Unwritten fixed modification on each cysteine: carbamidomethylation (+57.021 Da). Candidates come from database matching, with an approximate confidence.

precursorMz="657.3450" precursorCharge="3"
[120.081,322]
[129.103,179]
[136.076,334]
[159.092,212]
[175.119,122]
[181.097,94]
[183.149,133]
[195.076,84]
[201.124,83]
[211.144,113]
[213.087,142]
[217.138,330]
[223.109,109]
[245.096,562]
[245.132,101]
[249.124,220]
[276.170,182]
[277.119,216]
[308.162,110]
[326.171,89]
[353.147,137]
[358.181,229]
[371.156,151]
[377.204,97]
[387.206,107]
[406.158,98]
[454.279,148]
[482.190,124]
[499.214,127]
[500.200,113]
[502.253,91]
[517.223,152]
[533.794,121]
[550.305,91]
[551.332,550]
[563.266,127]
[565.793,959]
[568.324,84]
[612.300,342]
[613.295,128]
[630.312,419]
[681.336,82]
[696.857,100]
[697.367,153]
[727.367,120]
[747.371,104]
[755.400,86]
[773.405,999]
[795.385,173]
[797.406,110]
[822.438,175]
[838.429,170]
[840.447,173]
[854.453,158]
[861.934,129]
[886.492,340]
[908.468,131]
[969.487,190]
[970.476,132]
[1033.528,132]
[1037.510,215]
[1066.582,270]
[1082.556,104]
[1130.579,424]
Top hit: QSATEIPLPM[Oxidation]LPLADTEK, 0.99
Chemical formula: C86H144N20O30S
Calculated mass: 1969.0078 Da
Precursor mass error: +2.7 ppm
Matched intensity: 52%
Cleavages seen: 9 of 17
Protein: Septin-1 (SEPTIN1, Q8WYJ6)
Residues: 319-336
Marked peaks:
773.405 → y_7+
565.793 → y_10++
245.096 → PM[Oxidation] internal
1130.579 → y_10+
630.312 → b_6+
612.300 → b_6-H2O+
886.492 → y_8+
1066.582 → y_10-CH4SO+
358.181 → LPM[Oxidation] internal
129.103 → y_1-H2O+
822.438 → b_8-H2O+
840.447 → b_8+
517.223 → b_5+
371.156 → b_4-NH3+
183.149 → IP-CO internal
1033.528 → y_9+
499.214 → b_5-H2O+
563.266 → y_5+
533.794 → y_10-CH4SO++
727.367 → b_7+
211.144 → IP internal
500.200 → b_5-NH3+
387.206 → y_7++
377.204 → y_3+
755.400 → y_7-H2O+

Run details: The sample is from Homo sapiens. Peptides were generated by digestion with trypsin. Fragmented using HCD.